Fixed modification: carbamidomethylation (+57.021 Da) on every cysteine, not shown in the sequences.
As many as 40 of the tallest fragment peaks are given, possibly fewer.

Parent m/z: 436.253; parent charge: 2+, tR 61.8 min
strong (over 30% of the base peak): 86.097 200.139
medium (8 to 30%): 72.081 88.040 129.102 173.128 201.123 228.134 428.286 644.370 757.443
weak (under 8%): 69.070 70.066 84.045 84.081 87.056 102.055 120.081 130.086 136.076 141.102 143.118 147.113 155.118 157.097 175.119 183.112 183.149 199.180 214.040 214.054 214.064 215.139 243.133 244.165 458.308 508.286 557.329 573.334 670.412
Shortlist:
* NIADAVLR (0.98)
Mods: none
Calculated mass: 870.4923 Da
Explained intensity: 62%
Bonds covered: 4 of 7
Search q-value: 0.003
Protein match: Glycogen debranching enzyme (CNAG_04879, J9VS96)
Taxon: Cryptococcus neoformans
Observed mass: 870.491 Da
Peptide ends: one end was not made by the enzyme
Residues the ladder does not order: N1-I2, A5-L7
Annotation: V immonium at 72.081; L/I immonium at 86.097; a1 at 87.056; D immonium at 88.040; y1 at 175.119; a2 at 200.139; b2 at 228.134; y4 at 458.308; y5 at 573.334; y6 at 644.370

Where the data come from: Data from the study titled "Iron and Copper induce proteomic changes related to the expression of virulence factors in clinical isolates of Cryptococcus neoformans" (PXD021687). The analysed material came from Cryptococcus neoformans VNI. Experimental condition: strain: clinical isolate 2807 (VNI); material: cytoplasmic protein extract of yeast cells; medium: minimal medium. Peptides were produced with trypsin as the protease. Measured on Q Exactive HF.